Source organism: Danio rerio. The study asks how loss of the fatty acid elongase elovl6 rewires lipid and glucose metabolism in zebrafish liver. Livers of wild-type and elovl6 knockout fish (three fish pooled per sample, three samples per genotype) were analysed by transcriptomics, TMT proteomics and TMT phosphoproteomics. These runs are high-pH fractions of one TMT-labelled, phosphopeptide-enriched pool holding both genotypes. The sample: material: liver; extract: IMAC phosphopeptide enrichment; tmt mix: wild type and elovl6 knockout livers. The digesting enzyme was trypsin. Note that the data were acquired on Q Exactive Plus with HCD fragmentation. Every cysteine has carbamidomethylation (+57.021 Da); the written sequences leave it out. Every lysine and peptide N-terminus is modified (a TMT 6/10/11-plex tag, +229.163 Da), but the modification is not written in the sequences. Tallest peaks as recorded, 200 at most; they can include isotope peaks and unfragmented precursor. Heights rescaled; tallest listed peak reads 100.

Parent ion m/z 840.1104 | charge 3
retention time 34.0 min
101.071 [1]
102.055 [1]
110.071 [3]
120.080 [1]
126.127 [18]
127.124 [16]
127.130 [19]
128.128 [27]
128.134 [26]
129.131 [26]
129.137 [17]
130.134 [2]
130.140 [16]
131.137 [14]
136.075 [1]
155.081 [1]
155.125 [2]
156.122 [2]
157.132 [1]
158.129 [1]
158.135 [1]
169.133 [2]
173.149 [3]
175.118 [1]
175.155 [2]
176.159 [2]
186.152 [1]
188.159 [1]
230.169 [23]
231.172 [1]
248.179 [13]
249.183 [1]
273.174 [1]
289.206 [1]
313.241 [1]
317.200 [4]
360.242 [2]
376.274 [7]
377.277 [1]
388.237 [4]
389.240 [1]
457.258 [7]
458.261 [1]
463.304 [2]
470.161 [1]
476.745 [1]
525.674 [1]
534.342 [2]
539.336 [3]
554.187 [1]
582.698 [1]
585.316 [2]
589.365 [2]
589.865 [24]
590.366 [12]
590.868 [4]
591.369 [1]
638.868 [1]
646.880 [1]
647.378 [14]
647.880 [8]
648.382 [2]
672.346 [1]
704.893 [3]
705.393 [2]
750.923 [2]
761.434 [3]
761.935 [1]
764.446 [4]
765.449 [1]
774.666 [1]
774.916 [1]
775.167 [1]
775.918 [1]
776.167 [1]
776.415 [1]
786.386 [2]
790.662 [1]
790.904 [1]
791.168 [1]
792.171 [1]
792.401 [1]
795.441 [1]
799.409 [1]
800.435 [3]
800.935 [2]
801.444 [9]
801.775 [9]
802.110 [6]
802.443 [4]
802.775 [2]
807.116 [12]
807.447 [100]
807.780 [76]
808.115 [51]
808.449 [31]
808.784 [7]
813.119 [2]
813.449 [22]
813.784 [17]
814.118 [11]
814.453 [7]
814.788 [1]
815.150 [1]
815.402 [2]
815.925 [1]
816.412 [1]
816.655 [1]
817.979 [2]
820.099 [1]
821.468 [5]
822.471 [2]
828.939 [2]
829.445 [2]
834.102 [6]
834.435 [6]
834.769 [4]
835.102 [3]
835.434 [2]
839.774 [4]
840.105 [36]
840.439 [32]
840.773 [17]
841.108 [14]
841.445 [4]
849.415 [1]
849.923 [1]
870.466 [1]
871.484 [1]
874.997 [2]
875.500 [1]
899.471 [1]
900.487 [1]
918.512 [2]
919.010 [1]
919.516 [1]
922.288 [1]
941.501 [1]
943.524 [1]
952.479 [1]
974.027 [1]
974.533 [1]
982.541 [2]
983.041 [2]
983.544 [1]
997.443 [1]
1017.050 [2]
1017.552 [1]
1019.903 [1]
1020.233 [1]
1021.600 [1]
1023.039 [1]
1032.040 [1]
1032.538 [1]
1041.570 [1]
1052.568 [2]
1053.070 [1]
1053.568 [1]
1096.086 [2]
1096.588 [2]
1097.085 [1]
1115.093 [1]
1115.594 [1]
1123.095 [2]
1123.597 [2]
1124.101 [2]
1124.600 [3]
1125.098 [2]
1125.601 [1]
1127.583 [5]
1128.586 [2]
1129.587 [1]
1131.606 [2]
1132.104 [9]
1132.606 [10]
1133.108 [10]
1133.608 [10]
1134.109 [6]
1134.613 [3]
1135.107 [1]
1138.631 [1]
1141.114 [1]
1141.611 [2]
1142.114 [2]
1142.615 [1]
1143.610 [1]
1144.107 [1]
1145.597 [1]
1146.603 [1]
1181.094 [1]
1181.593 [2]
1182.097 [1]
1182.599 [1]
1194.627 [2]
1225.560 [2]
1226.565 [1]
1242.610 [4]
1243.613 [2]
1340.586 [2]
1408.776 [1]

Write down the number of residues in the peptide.
Length: 16 residues.

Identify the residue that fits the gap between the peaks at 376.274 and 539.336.
Here the gap is 163.062, a match for tyrosine (Y) with its residue mass of 163.063.

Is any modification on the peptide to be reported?
Yes, as follows: phosphorylation on S3.

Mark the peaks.
Imm-Q 101.071, reporter ion 126.127, reporter ion 127.124, reporter ion 127.130, reporter ion 128.128, reporter ion 128.134, reporter ion 129.131, reporter ion 129.137, reporter ion 130.134, reporter ion 130.140, reporter ion 131.137, Imm-Y 136.075, int. GP 155.081, whole tag 230.169, whole tag iso1 231.172, a1 289.206, b1 317.200, a2 360.242, y1 376.274, y1 iso1 377.277, b2 388.237, b2 iso1 389.240, b3-H3PO4 457.258, b3-H3PO4 iso1 458.261, y2 539.336, b4-H3PO4 585.316, y6(2+) 589.865, y6(2+) iso1 590.366, y6(2+) iso2 590.868, y6(2+) iso3 591.369, y7-NH3(2+) 638.868, y7(2+) 647.378, y7(2+) iso1 647.880, y7(2+) iso2 648.382, b5-H3PO4 672.346, y8(2+) 704.893, y8(2+) iso1 705.393, y9(2+) 761.434, y9(2+) iso1 761.935, y4 764.446, y4 iso1 765.449, b6-H3PO4 786.386, b11-H3PO4(2+) 800.435, b11-H3PO4(2+) iso1 800.935, parent-H3PO4(3+) 807.447, parent-H3PO4(3+) iso1 807.780, parent-H3PO4(3+) iso2 808.115, parent-H3PO4(3+) iso3 808.449, y10(2+) 817.979, y5 821.468, y5 iso1 822.471, b12-H3PO4(2+) 828.939, b12-H3PO4(2+) iso1 829.445, parent-H2O(3+) 834.102, parent-H2O(3+) iso1 834.435, parent-H2O(3+) iso2 834.769, parent-H2O(3+) iso3 835.102, parent(3+) 840.105, parent(3+) iso1 840.439, parent(3+) iso2 840.773, parent(3+) iso3 841.108, y11(2+) 874.997, y11(2+) iso1 875.500, b7-H3PO4 899.471, y12(2+) 918.512, y12(2+) iso1 919.010, y12(2+) iso2 919.516, b14-H3PO4(2+) 941.501, y13-NH3(2+) 974.027, y13-NH3(2+) iso1 974.533, y13(2+) 982.541, y13(2+) iso1 983.041, y13(2+) iso2 983.544, b7 997.443, y14-H3PO4(2+) 1017.050, y14-H3PO4(2+) iso1 1017.552, b15-H3PO4(2+) 1023.039, y15-H3PO4(2+) 1052.568, y15-H3PO4(2+) iso1 1053.070, y15-H3PO4(2+) iso2 1053.568, b9-H3PO4 1127.583, b9-H3PO4 iso1 1128.586, b9-H3PO4 iso2 1129.587, b9 1225.560, b9 iso1 1226.565, b10-H3PO4 1242.610, b10-H3PO4 iso1 1243.613, b10 1340.586, y8 1408.776

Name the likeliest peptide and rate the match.
* SAS[+79.9663]QSNILDDKGPQYK 98%